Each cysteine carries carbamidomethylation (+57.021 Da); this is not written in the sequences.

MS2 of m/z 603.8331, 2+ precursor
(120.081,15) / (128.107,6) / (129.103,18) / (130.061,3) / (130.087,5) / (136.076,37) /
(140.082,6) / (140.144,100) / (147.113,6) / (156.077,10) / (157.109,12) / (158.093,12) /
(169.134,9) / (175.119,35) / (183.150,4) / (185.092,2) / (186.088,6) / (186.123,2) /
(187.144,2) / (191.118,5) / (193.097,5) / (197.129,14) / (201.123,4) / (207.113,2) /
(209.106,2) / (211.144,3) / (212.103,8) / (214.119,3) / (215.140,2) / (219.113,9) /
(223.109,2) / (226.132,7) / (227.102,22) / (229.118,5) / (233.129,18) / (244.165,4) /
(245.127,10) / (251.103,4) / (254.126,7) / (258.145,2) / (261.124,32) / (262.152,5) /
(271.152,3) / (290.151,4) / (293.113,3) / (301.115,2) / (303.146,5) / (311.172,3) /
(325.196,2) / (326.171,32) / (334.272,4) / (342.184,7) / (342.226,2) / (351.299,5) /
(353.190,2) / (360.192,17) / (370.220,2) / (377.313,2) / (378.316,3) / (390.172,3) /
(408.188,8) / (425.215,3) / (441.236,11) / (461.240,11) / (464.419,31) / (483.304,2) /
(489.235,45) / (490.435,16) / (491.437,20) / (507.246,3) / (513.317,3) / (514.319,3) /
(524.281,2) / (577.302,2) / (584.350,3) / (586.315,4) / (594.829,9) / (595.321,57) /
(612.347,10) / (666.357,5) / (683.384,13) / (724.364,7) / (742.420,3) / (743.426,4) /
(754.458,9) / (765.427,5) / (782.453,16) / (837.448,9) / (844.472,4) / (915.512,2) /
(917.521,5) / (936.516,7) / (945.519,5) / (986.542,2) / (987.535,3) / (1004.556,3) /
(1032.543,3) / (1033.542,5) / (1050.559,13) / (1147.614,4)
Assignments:
* 175.119 = y1 +R
* 262.152 = y2 +S
* 425.215 = y3 +Y
* 524.281 = y4 +V
* 595.321 = y5 +A
* 724.364 = y6 +E
* 837.448 = y7 +I
* 936.516 = y8 +V
* 1050.559 = y9 +N
* 271.152 = b2 +RN
* 370.220 = b3 +V
* 483.304 = b4 +I
* 612.347 = b5 +E
* 683.384 = b6 +A
* 782.453 = b7 +V
* 945.519 = b8 +Y
* 1032.543 = b9 +S
* 157.109 = y1-H2O
* 158.093 = y1-NH3
* 245.127 = y2-NH3
* 408.188 = y3-NH3
* 1033.542 = y9-NH3
* 254.126 = b2-NH3
* 353.190 = b3-NH3
* 666.357 = b6-NH3
* 765.427 = b7-NH3
* 342.226 = a3
* 584.350 = a5
* 754.458 = a7
* 917.521 = a8
* 1004.556 = a9
* 594.829 = p-H2O(2+)
* 136.076 = imm Y
Ranking:
1. RNVIEAVYSR [99%]
Mods: none; Formula: C52H87N17O16; Precursor mass error: -0.0 ppm; Cleavages seen: 9 of 9; Source protein: Protein phosphatase 1B (PPM1B, O75688); Measured neutral mass: 1205.652 Da; Residues the ladder does not order: none

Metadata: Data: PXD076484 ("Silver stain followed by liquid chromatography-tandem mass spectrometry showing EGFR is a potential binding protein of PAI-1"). The biological material was derived from Homo sapiens. Recorded for this sample: strain: Panc-1; material: pancreatic ductal adenocarcinoma cells; treatment: pull-down with bait Flag-PAI-1; extract: anti-Flag immunoprecipitate. The protease used was trypsin. Peptides were fragmented with HCD and the spectra were recorded on Q Exactive Plus.